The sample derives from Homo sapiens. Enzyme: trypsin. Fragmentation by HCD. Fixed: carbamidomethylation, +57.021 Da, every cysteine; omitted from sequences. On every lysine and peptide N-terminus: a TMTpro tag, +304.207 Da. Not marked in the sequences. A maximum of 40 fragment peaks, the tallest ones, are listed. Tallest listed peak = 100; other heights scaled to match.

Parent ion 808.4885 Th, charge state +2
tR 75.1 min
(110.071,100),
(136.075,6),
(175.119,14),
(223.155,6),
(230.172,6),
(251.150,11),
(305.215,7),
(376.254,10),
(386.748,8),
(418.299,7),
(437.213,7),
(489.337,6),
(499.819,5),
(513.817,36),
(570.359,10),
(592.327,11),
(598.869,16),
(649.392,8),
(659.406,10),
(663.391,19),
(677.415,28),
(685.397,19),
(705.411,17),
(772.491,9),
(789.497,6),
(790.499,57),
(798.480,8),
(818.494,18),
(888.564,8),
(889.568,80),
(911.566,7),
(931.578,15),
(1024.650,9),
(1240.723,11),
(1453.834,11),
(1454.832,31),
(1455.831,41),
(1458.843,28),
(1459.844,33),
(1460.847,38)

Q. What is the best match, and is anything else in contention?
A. ASELLLPAAASLR (confidence 99%)

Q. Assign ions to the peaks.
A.
175.119: y1
305.215: cleaved tag
376.254: b1
592.327: b3
677.415: a4
685.397: y7
705.411: b4
790.499: a5
798.480: y8
818.494: b5
911.566: y9
931.578: b6
1024.650: y10
1240.723: y12